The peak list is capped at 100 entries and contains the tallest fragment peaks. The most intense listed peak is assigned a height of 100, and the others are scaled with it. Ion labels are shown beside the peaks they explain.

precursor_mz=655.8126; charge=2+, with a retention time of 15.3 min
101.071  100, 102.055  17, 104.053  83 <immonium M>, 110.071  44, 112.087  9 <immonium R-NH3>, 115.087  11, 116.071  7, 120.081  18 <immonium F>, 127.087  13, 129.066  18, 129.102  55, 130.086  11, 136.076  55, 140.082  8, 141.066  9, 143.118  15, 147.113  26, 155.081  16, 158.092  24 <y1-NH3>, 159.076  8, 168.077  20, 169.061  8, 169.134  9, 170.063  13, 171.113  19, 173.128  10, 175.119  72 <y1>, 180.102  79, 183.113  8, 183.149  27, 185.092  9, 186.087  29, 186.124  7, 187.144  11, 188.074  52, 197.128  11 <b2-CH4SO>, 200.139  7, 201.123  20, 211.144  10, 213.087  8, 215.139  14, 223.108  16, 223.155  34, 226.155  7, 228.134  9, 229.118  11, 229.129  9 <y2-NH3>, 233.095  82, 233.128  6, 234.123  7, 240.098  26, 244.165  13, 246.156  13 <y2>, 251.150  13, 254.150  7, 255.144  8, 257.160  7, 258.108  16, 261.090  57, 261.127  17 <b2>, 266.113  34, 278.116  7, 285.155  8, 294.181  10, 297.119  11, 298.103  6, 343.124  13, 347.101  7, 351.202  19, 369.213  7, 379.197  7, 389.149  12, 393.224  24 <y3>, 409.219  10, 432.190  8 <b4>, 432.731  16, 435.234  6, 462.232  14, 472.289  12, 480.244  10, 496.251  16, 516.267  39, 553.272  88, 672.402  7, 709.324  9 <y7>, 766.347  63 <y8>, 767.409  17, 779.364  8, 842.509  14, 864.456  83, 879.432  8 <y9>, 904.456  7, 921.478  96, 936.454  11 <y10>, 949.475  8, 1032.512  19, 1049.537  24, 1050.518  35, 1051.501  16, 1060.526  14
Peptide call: LM[Oxidation]NGIGGSGDFAR - near certain, 99%
Mods: oxidation on M2
Monoisotopic mass: 1309.6085 Da
Precursor error: +1.6 ppm
Backbone bonds with an ion: 8 of 12
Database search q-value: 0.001
Order not shown by the fragments: L1-M2, G7-D10

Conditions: The proteins had been digested by trypsin. Instrument: Q Exactive; fragmentation: HCD.